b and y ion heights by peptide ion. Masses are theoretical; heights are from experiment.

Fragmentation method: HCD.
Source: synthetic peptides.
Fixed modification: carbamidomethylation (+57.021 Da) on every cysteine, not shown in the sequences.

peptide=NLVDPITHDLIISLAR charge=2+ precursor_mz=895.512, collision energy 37
175.119/25 "y(1)"
228.134/100 "b(2)"
246.156/7 "y(2)"
327.203/30 "b(3)"
359.240/5 "y(3)"
442.230/9 "b(4)"
446.272/24 "y(4)"
519.309/22 "y(9)++"
539.282/3 "b(5)"
559.356/29 "y(5)"
569.833/18 "y(10)++"
626.375/2 "y(11)++"
652.366/1 "b(6)"
672.440/27 "y(6)"
674.901/28 "y(12)++"
732.414/5 "y(13)++"
753.414/1 "b(7)"
781.949/1 "y(14)++"
785.524/79 "y(7)"
900.551/63 "y(8)"
1005.500/2 "b(9)"
1037.610/50 "y(9)"
1118.584/2 "b(10)"
1138.658/58 "y(10)"
1231.668/1 "b(11)"
1251.742/11 "y(11)"
1348.795/78 "y(12)"
1463.822/19 "y(13)"
1562.890/5 "y(14)"

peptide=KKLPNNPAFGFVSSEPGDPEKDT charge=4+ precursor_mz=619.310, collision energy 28
120.066/19 "y(1)"
129.102/46 "b(2)++"
235.092/4 "y(2)"
295.145/16 "y(5)++"
363.187/6 "y(3)"
429.696/100 "y(8)++"
432.259/4 "b(8)++"
534.303/8 "b(10)++"
589.283/42 "y(5)"
607.838/47 "b(11)++"
657.372/15 "b(12)++"
700.888/10 "b(13)++"
704.310/6 "y(6)"
704.317/6 "y(13)++"
744.404/14 "b(14)++"
761.331/17 "y(7)"
808.925/45 "b(15)++"
858.384/57 "y(8)"
943.476/5 "b(18)++"

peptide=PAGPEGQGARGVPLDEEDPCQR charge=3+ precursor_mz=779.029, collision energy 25
169.097/28 "b(2)"
175.119/3 "y(1)"
226.119/21 "b(3)"
280.634/2 "y(4)++"
452.214/9 "b(5)"
461.230/3 "b(10)++"
489.741/3 "b(11)++"
509.235/2 "b(6)"
539.275/35 "b(12)++"
560.261/100 "y(4)"
587.802/2 "b(13)++"
629.772/30 "y(10)++"
637.294/3 "b(7)"
644.344/7 "b(14)++"
675.288/9 "y(5)"
701.857/13 "b(15)++"
765.353/2 "b(9)"
766.379/2 "b(16)++"
804.331/8 "y(6)"
830.900/3 "b(17)++"
849.897/7 "y(15)++"
888.413/39 "b(18)++"
913.926/2 "y(16)++"
933.373/13 "y(7)"
942.437/13 "y(17)++"
1006.958/3 "y(18)++"
1048.400/10 "y(8)"
1055.484/13 "y(19)++"
1077.544/14 "b(12)"
1083.995/25 "y(20)++"
1119.514/12 "y(21)++"
1258.537/18 "y(10)"

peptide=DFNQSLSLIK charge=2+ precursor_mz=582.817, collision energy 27
147.113/46 "y(1)"
260.197/32 "y(2)"
263.103/46 "b(2)"
373.281/21 "y(3)"
377.146/14 "b(3)"
394.747/3 "y(7)++"
451.769/27 "y(8)++"
460.313/33 "y(4)"
505.204/10 "b(4)"
525.303/5 "y(9)++"
573.397/20 "y(5)"
592.236/5 "b(5)"
660.429/81 "y(6)"
705.320/2 "b(6)"
788.488/41 "y(7)"
792.352/1 "b(7)"
902.531/100 "y(8)"
905.436/1 "b(8)"
1018.520/2 "b(9)"

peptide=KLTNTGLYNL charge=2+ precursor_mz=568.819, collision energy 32
132.102/22 "y(1)"
242.186/4 "b(2)"
246.145/34 "y(2)"
279.666/1 "b(5)++"
308.177/3 "b(6)++"
343.234/6 "b(3)"
364.719/1 "b(7)++"
409.208/5 "y(3)"
457.277/4 "b(4)"
503.272/1 "b(9)++"
522.292/1 "y(4)"
558.325/5 "b(5)"
579.314/1 "y(5)"
615.346/28 "b(6)"
728.430/100 "b(7)"
891.493/41 "b(8)"
1005.536/22 "b(9)"

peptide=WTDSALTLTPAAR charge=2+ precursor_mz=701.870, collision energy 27
175.119/4 "y(1)"
246.156/1 "y(2)"
288.134/19 "b(2)"
317.193/1 "y(3)"
403.161/10 "b(3)"
414.246/46 "y(4)"
490.193/5 "b(4)"
515.294/48 "y(5)"
561.230/11 "b(5)"
628.378/43 "y(6)"
674.314/10 "b(6)"
729.425/100 "y(7)"
775.362/4 "b(7)"
842.509/80 "y(8)"
888.446/3 "b(8)"
913.547/28 "y(9)"
989.494/1 "b(9)"
1000.579/25 "y(10)"
1115.605/67 "y(11)"
1216.653/22 "y(12)"

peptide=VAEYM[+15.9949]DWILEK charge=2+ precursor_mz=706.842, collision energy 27
147.113/29 "y(1)"
171.113/100 "b(2)"
276.155/39 "y(2)"
300.155/44 "b(3)"
389.239/67 "y(3)"
463.219/6 "b(4)"
475.736/8 "y(7)++"
502.324/29 "y(4)"
557.268/38 "y(8)++"
610.254/4 "b(5)"
621.789/9 "y(9)++"
657.308/21 "y(10)++"
688.403/22 "y(5)"
725.281/8 "b(6)"
803.430/37 "y(6)"
911.360/5 "b(7)"
950.465/38 "y(7)"
1024.444/6 "b(8)"
1113.529/56 "y(8)"
1137.529/3 "b(9)"
1242.571/44 "y(9)"
1266.571/1 "b(10)"
1313.608/19 "y(10)"

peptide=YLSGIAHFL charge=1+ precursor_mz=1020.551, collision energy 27
279.170/9 "y(2)"
416.229/80 "y(3)"
421.208/10 "b(4)"
487.266/31 "y(4)"
605.329/19 "b(6)"
657.372/12 "y(6)"
742.388/100 "b(7)"
744.404/30 "y(7)"
889.457/93 "b(8)"

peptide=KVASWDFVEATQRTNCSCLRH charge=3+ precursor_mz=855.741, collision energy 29
156.077/59 "y(1)"
228.171/11 "b(2)"
299.208/13 "b(3)"
572.319/6 "b(5)"
687.346/11 "b(6)"
752.349/18 "y(12)++"
816.870/11 "y(13)++"
866.404/17 "y(14)++"
939.939/46 "y(15)++"
997.452/41 "y(16)++"
1090.492/33 "y(17)++"
1134.008/45 "y(18)++"
1169.526/100 "y(19)++"
1219.060/27 "y(20)++"

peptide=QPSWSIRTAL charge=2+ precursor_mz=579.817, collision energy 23
132.102/35 "y(1)"
203.139/14 "y(2)"
226.119/3 "b(2)"
304.187/6 "y(3)"
423.745/8 "y(7)++"
460.288/47 "y(4)"
467.261/12 "y(8)++"
515.788/8 "y(9)++"
573.372/35 "y(5)"
660.404/100 "y(6)"
846.483/10 "y(7)"
933.515/30 "y(8)"
1030.568/2 "y(9)"

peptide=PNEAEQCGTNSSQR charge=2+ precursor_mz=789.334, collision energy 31
175.119/19 "y(1)"
212.103/91 "b(2)"
303.178/9 "y(2)"
341.146/95 "b(3)"
390.210/22 "y(3)"
412.183/48 "b(4)"
477.242/29 "y(4)"
519.225/4 "y(9)++"
541.225/43 "b(5)"
591.284/25 "y(5)"
619.265/2 "y(11)++"
669.284/20 "b(6)"
683.786/2 "y(12)++"
692.332/17 "y(6)"
740.808/5 "y(13)++"
749.354/86 "y(7)"
829.315/6 "b(7)"
909.384/100 "y(8)"
987.384/3 "b(9)"
1037.443/86 "y(9)"
1101.427/2 "b(10)"
1166.485/70 "y(10)"
1237.523/58 "y(11)"
1366.565/39 "y(12)"
1480.608/17 "y(13)"

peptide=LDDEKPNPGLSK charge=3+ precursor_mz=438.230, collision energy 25
147.113/4 "y(1)"
229.118/12 "b(2)"
234.145/4 "y(2)"
251.155/3 "y(5)++"
344.145/1 "b(3)"
347.229/1 "y(3)"
356.703/1 "y(7)++"
404.250/1 "y(4)"
420.751/6 "y(8)++"
483.730/1 "b(9)++"
485.272/13 "y(9)++"
501.303/7 "y(5)"
540.272/1 "b(10)++"
542.785/50 "y(10)++"
600.299/100 "y(11)++"
615.346/1 "y(6)"
712.399/19 "y(7)"
812.378/1 "b(7)"
840.494/1 "y(8)"
966.453/1 "b(9)"

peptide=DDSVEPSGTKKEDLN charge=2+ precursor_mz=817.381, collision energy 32
133.061/9 "y(1)"
231.061/27 "b(2)"
246.145/6 "y(2)"
318.093/81 "b(3)"
417.162/25 "b(4)"
490.214/1 "y(4)"
496.256/5 "y(9)++"
544.783/57 "y(10)++"
546.204/13 "b(5)"
609.304/10 "y(11)++"
618.309/14 "y(5)"
637.299/3 "b(12)++"
643.257/2 "b(6)"
658.838/3 "y(12)++"
694.812/10 "b(13)++"
702.354/14 "y(13)++"
746.404/8 "y(6)"
751.354/6 "b(14)++"
759.868/5 "y(14)++"
847.452/4 "y(7)"
904.473/10 "y(8)"
991.505/11 "y(9)"
1088.558/100 "y(10)"
1144.548/3 "b(11)"
1217.601/11 "y(11)"

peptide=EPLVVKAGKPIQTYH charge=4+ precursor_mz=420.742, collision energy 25
156.077/35 "y(1)"
319.140/6 "y(2)"
379.695/14 "y(6)++"
381.549/60 "y(10)+++"
414.572/89 "y(11)+++"
420.188/9 "y(3)"
443.743/4 "y(7)++"
447.594/100 "y(12)+++"
472.253/14 "y(8)++"
485.289/62 "y(13)+++"
507.772/99 "y(9)++"
517.640/6 "y(14)+++"
548.246/10 "y(4)"
571.819/66 "y(10)++"
621.354/20 "y(11)++"
661.330/3 "y(5)"
670.888/4 "y(12)++"
758.383/37 "y(6)"
1014.537/4 "y(9)"